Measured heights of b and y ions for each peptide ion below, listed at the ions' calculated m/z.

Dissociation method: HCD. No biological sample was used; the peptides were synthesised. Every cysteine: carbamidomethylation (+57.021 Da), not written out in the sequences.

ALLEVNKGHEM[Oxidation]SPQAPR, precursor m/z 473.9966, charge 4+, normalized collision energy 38
175.119 649 y1
185.128 619 b2
272.172 839 y2
284.664 230 y5++
298.213 50 b3
343.209 999 y3
471.267 480 y4
534.748 130 y9++
563.259 250 y10++
568.320 989 y5
619.814 40 b11++
627.306 260 y11++
655.352 539 y6
663.330 50 b12++
684.328 200 y12++
733.862 180 y13++
798.383 130 y14++
802.388 250 y7
931.430 180 y8
1068.489 110 y9
1125.511 180 y10

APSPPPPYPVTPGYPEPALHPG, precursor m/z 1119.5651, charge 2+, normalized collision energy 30
169.097 130 b2
173.092 130 y2
256.129 70 b3
310.151 310 y3
353.182 200 b4
423.235 40 y4
450.235 150 b5
547.287 40 b6
591.325 230 y6
807.404 130 b8
817.420 150 y8
846.425 20 y16++
894.951 290 y17++
943.478 460 y18++
992.004 999 y19++
1003.525 60 b10
1033.523 90 b20++
1035.520 110 y20++
1037.505 20 y10
1104.572 110 b11
1134.558 190 y11
1235.605 60 y12
1421.710 70 b14
1431.727 190 y14
1647.805 40 b16
1691.843 60 y16
1788.896 90 y17
1885.948 60 y18

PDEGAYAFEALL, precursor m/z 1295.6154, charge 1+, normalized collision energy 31
213.087 350 b2
245.186 30 y2
342.130 699 b3
399.151 380 b4
470.188 999 b5
633.251 779 b6
704.289 849 b7
851.357 360 b8
980.400 470 b9
1051.437 490 b10
1164.521 120 b11

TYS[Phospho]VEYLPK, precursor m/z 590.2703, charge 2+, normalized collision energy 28
147.113 110 y1
244.166 999 y2
265.118 559 b2
357.250 220 y3
432.117 80 b3
520.313 200 y4
539.746 150 y8++
649.356 420 y5
660.228 40 b5
748.424 260 y6
823.291 30 b6
915.422 859 y7

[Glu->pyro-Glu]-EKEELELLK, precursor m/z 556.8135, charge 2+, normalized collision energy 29
147.113 999 y1
240.134 969 b2
260.197 440 y2
369.177 450 b3
373.281 450 y3
498.219 370 b4
501.298 70 y8++
502.324 579 y4
611.304 230 b5
615.408 639 y5
740.346 250 b6
744.450 669 y6
853.430 410 b7
873.493 999 y7
966.514 240 b8